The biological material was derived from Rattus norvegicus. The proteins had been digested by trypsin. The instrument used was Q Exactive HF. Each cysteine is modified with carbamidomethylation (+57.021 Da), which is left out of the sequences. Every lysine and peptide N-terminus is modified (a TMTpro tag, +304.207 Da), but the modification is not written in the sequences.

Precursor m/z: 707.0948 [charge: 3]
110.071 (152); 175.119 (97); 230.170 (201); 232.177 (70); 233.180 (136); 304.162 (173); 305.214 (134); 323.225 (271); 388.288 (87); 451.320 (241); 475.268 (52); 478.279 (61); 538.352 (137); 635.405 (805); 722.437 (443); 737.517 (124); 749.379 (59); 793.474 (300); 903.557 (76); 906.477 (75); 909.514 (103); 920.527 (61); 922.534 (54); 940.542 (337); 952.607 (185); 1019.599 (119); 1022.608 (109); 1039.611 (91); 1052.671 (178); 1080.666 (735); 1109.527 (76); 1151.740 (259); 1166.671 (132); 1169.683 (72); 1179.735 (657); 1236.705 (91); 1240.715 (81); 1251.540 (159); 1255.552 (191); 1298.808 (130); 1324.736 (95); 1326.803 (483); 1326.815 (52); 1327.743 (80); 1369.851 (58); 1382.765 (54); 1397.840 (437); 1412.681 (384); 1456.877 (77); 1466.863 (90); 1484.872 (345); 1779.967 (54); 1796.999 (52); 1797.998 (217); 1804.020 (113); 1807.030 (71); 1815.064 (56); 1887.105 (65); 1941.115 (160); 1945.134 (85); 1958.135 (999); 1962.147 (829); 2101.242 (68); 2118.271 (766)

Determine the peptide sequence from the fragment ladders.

The neutral mass is 2118.263 Da for the 3+ precursor at m/z 707.0948.

y series, read from the C-terminus, beginning at water plus a proton (19.018):
y1 451.320: +432.302 = K(+304.21)
y2 538.352: +87.032 = S
y3 635.405: +97.053 = P
y4 722.437: +87.032 = S
y5 793.474: +71.037 = A
y6 940.542: +147.068 = F
y7 1039.611: +99.069 = V
y(n) 1382.765: +343.154 = residues not identified by this step
Gap between the last y ion and the whole peptide (MH+): 736.50 = K(+304.21) with the terminal +304.21

b series from the N-terminal end, starting value H+ (1.007):
b1 737.517: +736.510 = K(+304.21) with the terminal +304.21
b3 952.607: +215.090 = tentatively N + T, or Q + S, order unknown
b4 1080.666: +128.059 = Q
b5 1179.735: +99.069 = V
b6 1326.803: +147.068 = F
b7 1397.840: +71.037 = A
b8 1484.872: +87.032 = S
From the last b ion up to MH+ less water: 616.39 = residues not identified by this step

That gives K[215.090 Da]QVFASPSK; these steps do not settle the rest.

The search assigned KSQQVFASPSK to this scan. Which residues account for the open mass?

SQ weighs 215.091, for the gap of 215.090.
Peptide mass: 2118.262 Da (calculated).

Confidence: 99%
Annotated peaks:
m/z 451.320: y1
m/z 538.352: y2
m/z 635.405: y3
m/z 722.437: y4
m/z 793.474: y5
m/z 940.542: y6
m/z 1039.611: y7
m/z 1382.765: y10
m/z 737.517: b1
m/z 952.607: b3
m/z 1080.666: b4
m/z 1179.735: b5
m/z 1326.803: b6
m/z 1397.840: b7
m/z 1484.872: b8
m/z 922.534: y6-H2O
m/z 1466.863: b8-H2O
m/z 1052.671: a4
m/z 1151.740: a5
m/z 1298.808: a6
m/z 1369.851: a7
m/z 1456.877: a8
m/z 305.214: whole tag